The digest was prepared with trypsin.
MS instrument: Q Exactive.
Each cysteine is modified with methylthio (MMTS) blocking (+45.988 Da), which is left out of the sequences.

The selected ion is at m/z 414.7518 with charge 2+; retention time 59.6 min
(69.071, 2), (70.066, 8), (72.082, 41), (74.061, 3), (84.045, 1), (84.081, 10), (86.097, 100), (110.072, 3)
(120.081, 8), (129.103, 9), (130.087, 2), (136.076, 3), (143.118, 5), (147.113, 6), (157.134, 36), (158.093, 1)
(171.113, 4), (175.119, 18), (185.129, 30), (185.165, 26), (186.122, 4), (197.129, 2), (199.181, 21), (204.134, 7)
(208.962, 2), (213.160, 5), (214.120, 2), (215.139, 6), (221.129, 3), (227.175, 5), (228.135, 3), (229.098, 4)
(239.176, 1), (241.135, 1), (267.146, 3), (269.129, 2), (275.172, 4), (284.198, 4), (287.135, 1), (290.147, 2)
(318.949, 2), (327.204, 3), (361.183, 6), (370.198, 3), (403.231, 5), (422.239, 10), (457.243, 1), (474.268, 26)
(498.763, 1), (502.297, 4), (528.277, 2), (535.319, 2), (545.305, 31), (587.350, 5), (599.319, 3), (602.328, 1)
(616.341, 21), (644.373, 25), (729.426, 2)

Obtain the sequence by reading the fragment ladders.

A neutral mass of 827.489 Da follows from the precursor at m/z 414.7518 with charge 2+.

y series, read from the C-terminus, starting from water plus a proton (19.018):
y1 175.119: +156.101 = R
y2 290.147: +115.028 = D
y3 403.231: +113.084 = L/I
y4 502.297: +99.066 = V
y5 616.341: +114.044 = N
y6 729.426: +113.085 = L/I
From the final y ion to the full peptide (MH+): 99.07 = V

Reading the b ions from the N-terminus, with a proton (1.007) as the start:
b2 213.160: +212.153 = a gap that fits L/I + V (order open)
b3 327.204: +114.044 = N

The match is VINVIDR (calculated mass 827.487 Da). Note that the steps do not separate L from I.

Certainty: 99%
Annotated peaks: [(72.082, "immonium V"), (86.097, "immonium L/I"), (158.093, "y1-17"), (175.119, "y1"), (185.165, "a2"), (186.122, "NV-28 internal"), (213.160, "b2"), (214.120, "NV internal"), (228.135, "IN internal"), (290.147, "y2"), (327.204, "b3"), (403.231, "y3"), (502.297, "y4"), (599.319, "y5-17"), (616.341, "y5"), (729.426, "y6")]